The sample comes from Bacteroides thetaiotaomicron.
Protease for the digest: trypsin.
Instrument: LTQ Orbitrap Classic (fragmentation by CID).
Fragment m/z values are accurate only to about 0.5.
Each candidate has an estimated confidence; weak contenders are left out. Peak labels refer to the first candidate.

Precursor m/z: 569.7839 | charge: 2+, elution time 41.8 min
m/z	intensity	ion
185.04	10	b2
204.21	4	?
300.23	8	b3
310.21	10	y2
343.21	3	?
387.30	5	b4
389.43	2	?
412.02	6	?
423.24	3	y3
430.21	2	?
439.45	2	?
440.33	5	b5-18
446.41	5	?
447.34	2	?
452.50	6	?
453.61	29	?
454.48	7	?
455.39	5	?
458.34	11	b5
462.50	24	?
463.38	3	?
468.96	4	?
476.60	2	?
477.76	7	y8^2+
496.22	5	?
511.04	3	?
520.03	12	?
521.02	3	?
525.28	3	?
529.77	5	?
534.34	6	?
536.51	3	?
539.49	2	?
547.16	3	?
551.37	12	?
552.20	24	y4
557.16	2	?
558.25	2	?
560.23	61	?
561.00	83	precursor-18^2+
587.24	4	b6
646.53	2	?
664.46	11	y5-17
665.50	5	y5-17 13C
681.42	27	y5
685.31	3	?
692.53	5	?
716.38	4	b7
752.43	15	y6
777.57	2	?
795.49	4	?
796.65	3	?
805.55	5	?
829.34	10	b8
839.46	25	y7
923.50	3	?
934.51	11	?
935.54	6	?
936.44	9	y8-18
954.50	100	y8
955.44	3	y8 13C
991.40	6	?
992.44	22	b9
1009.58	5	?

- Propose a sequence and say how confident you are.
  ALDSAEELYK (confidence 99%)

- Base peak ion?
  m/z 954.50 is labelled y8, which refers to the last 8 residues (DSAEELYK), charge 1+.

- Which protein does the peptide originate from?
  3-phosphoglycerate dehydrogenase (GAN59_14670, A0A1H7H8J1), residues 177 to 186; the same sequence is also encoded elsewhere (other genes: 5).

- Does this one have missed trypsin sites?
  None present.

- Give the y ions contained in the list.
  y2, y3, y4, y5, y6, y7 and y8.